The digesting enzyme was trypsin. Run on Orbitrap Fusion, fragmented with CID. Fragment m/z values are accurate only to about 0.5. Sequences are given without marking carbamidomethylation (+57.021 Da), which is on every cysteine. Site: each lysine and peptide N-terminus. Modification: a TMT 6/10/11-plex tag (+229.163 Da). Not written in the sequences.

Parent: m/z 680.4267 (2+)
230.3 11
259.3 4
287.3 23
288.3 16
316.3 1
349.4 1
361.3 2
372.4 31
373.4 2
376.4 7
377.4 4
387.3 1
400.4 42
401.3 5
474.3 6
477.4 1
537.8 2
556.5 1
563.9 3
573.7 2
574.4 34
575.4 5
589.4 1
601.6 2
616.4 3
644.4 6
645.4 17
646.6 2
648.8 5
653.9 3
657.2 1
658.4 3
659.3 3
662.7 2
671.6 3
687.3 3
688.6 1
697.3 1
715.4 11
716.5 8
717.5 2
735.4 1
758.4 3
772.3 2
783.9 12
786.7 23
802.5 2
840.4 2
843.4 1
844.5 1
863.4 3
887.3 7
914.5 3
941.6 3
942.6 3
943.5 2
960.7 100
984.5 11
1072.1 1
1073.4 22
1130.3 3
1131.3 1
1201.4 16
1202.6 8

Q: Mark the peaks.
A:
259.3 a1
287.3 b1
372.4 a2
376.4 y1
400.4 b2
401.3 b2 isotope
574.4 y3
575.4 y3 isotope
616.4 a4
644.4 b4
645.4 y4
646.6 y4 isotope
671.6 precursor-H2O++
715.4 b5
786.7 b6
942.6 y7-H2O
960.7 y7
984.5 b8
1073.4 y8

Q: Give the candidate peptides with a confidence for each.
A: GIPFAAPTK - high

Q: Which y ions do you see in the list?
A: y1, y3, y4, y7 and y8.

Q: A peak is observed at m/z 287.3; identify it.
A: The ion b1 accounts for m/z 287.3: the first residue (G), charge 1+.

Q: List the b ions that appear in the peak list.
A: b1, b2, b4, b5, b6 and b8.

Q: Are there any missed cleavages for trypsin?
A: No site was missed.